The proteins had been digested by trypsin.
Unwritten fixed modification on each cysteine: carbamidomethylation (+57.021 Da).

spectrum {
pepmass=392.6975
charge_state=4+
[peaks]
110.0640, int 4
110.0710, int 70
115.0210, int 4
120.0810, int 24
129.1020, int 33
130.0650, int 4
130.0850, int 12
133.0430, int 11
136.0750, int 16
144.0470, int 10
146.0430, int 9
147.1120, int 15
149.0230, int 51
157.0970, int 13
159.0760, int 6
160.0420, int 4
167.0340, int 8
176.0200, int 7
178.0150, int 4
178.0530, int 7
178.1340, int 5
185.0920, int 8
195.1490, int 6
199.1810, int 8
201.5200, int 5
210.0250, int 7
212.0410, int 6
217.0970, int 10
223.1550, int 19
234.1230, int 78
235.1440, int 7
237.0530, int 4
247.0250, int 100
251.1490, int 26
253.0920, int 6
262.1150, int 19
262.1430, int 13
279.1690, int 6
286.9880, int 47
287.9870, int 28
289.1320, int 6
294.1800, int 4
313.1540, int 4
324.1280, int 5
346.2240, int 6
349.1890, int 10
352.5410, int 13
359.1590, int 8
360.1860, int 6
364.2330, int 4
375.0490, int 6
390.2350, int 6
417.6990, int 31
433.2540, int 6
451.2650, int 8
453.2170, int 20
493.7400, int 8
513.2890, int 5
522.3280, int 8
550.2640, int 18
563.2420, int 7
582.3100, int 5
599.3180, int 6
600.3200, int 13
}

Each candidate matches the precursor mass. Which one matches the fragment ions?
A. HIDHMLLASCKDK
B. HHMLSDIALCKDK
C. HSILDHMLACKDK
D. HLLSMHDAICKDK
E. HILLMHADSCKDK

Answer D: HLLSMHDAICKDK. Matched b and y ions: 5 for A, 6 for B, 6 for C, 12 for D and 6 for E.

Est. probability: 99%
Ions assigned: Imm-H at 110.0710, y1-H2O at 129.1020, y1-NH3 at 130.0850, Imm-C(cam) at 133.0430, y1 at 147.1120, a2 at 223.1550, b2 at 251.1490, y2 at 262.1430, internal HDA at 324.1280, b3-H2O at 346.2240, b6++ at 360.1860, b3 at 364.2330, y3 at 390.2350, b7++ at 417.6990, b4-H2O at 433.2540, b4 at 451.2650, b8++ at 453.2170, y8++ at 493.7400, y4 at 550.2640, b5 at 582.3100